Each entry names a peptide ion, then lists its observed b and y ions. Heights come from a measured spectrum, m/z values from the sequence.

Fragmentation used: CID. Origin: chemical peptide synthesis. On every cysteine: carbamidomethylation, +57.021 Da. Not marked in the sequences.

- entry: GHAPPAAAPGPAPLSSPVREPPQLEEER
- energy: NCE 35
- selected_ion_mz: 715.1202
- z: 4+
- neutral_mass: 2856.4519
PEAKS
337.174   0.13 (b8²⁺)
385.701   0.03 (b9²⁺)
414.212   0.10 (b10²⁺)
462.738   0.03 (b11²⁺)
498.257   0.17 (b12²⁺)
499.251   0.03 (y8²⁺)
602.305   0.17 (b7)
603.325   0.07 (b14²⁺)
621.658   0.23 (y16³⁺)
673.342   1.00 (b8)
675.331   0.07 (y5)
677.688   0.43 (y18³⁺)
690.357   0.03 (b16²⁺)
739.884   0.03 (y12²⁺)
752.725   0.20 (y21³⁺)
783.400   0.03 (y13²⁺)
826.916   0.03 (y14²⁺)
827.416   0.13 (b10)
883.458   0.03 (y15²⁺)
931.984   0.70 (y16²⁺)
967.503   0.03 (y17²⁺)
995.506   0.03 (b12)
1016.029   0.60 (y18²⁺)
1044.540   0.17 (y19²⁺)
1093.066   0.50 (y20²⁺)

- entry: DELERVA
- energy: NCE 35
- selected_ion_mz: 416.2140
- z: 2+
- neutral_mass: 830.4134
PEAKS
189.123   0.03 (y2)
245.077   0.66 (b2)
294.179   0.05 (y5²⁺)
322.156   0.02 (b5²⁺)
345.224   0.15 (y3)
358.161   0.36 (b3)
371.690   0.17 (b6²⁺)
474.267   0.46 (y4)
487.203   0.08 (b4)
587.351   1.00 (y5)
643.305   0.07 (b5)
742.373   0.12 (b6)

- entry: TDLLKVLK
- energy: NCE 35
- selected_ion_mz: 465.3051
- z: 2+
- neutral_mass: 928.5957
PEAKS
147.113   0.17 (y1)
217.082   0.36 (b2)
260.197   0.20 (y2)
300.726   0.02 (y5²⁺)
330.166   0.35 (b3)
357.268   1.00 (y6²⁺)
359.265   0.22 (y3)
392.252   0.01 (b7²⁺)
414.781   0.43 (y7²⁺)
443.250   0.48 (b4)
487.360   0.53 (y4)
571.345   0.07 (b5)
600.444   0.75 (y5)
670.413   0.19 (b6)
713.528   0.89 (y6)
783.497   0.39 (b7)
828.555   0.08 (y7)

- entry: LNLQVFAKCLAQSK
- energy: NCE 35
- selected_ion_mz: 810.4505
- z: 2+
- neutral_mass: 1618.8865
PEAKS
228.134   0.03 (b2)
234.145   0.03 (y2)
341.218   0.12 (b3)
362.203   0.05 (y3)
433.241   0.11 (y4)
453.247   0.02 (y8²⁺)
457.777   0.02 (b8²⁺)
469.277   0.08 (b4)
526.781   0.03 (y9²⁺)
537.792   0.02 (b9²⁺)
546.325   0.07 (y5)
568.345   0.11 (b5)
576.316   0.04 (y10²⁺)
594.334   0.03 (b10²⁺)
629.852   0.05 (b11²⁺)
640.345   0.12 (y11²⁺)
693.882   0.04 (b12²⁺)
696.887   0.65 (y12²⁺)
706.355   0.37 (y6)
715.414   0.08 (b6)
737.398   0.10 (b13²⁺)
753.909   0.18 (y13²⁺)
786.451   0.15 (b7)
834.450   0.32 (y7)
905.487   0.41 (y8)
914.546   0.06 (b8)
1052.556   1.00 (y9)
1074.576   0.07 (b9)
1151.624   0.48 (y10)
1187.661   0.12 (b10)
1258.698   0.14 (b11)
1279.683   0.14 (y11)
1386.756   0.14 (b12)
1392.767   0.05 (y12)
1473.788   0.05 (b13)

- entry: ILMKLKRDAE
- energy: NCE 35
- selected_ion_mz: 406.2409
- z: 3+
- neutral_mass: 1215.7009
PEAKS
227.175   0.07 (b2)
430.253   0.04 (y7²⁺)
495.774   0.90 (y8²⁺)
499.813   0.02 (b8²⁺)
535.331   0.02 (b9²⁺)
552.316   1.00 (y9²⁺)
731.405   0.02 (y6)

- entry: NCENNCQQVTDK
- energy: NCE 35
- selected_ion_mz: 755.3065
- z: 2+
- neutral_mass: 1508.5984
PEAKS
262.140   0.17 (y2)
275.081   0.27 (b2)
363.187   1.00 (y3)
404.123   0.21 (b3)
462.256   0.53 (y4)
518.166   0.12 (b4)
553.748   0.02 (y9²⁺)
590.314   0.37 (y5)
618.270   0.02 (y10²⁺)
632.209   0.19 (b5)
698.285   0.43 (y11²⁺)
718.373   0.32 (y6)
792.240   0.11 (b6)
878.404   0.40 (y7)
920.299   0.10 (b7)
992.447   0.46 (y8)
1048.357   0.14 (b8)
1106.490   0.62 (y9)
1147.426   0.43 (b9)
1235.532   0.59 (y10)
1248.473   0.10 (b10)
1363.500   0.13 (b11)

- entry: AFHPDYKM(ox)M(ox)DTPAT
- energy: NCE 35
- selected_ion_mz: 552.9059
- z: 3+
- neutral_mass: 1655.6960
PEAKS
191.103   0.01 (y2)
288.155   0.03 (y3)
356.172   0.11 (b3)
389.203   0.01 (y4)
430.208   0.01 (b7²⁺)
453.224   0.05 (b4)
463.702   0.01 (y8²⁺)
503.726   0.08 (b8²⁺)
504.230   0.03 (y5)
545.233   0.03 (y9²⁺)
568.251   0.10 (b5)
634.757   0.06 (b10²⁺)
685.281   0.24 (b11²⁺)
731.315   0.01 (b6)
733.808   0.02 (b12²⁺)
769.326   1.00 (b13²⁺)
859.410   0.01 (b7)
1006.445   0.01 (b8)

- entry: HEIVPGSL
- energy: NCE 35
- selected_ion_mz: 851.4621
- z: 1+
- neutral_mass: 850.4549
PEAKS
267.109   0.08 (b2)
373.208   0.14 (y4)
380.193   0.21 (b3)
472.277   0.09 (y5)
479.261   1.00 (b4)
576.314   0.02 (b5)
585.361   0.02 (y6)
633.336   0.04 (b6)
720.367   0.10 (b7)

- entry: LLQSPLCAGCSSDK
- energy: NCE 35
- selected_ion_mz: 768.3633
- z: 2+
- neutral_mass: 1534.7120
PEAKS
227.175   0.03 (b2)
262.140   0.02 (y2)
349.172   0.03 (y3)
355.234   0.11 (b3)
436.204   0.07 (y4)
442.266   0.14 (b4)
539.319   0.02 (b5)
547.734   0.19 (y10²⁺)
591.250   0.07 (y11²⁺)
596.234   0.06 (y5)
652.403   0.06 (b6)
653.256   0.29 (y6)
655.279   0.67 (y12²⁺)
711.821   0.06 (y13²⁺)
724.293   0.24 (y7)
812.433   0.05 (b7)
883.471   0.08 (b8)
884.324   0.32 (y8)
940.492   0.02 (b9)
997.408   0.06 (y9)
1094.460   1.00 (y10)
1100.523   0.05 (b10)
1181.493   0.72 (y11)
1187.555   0.02 (b11)
1274.587   0.03 (b12)
1309.551   0.09 (y12)
1389.614   0.03 (b13)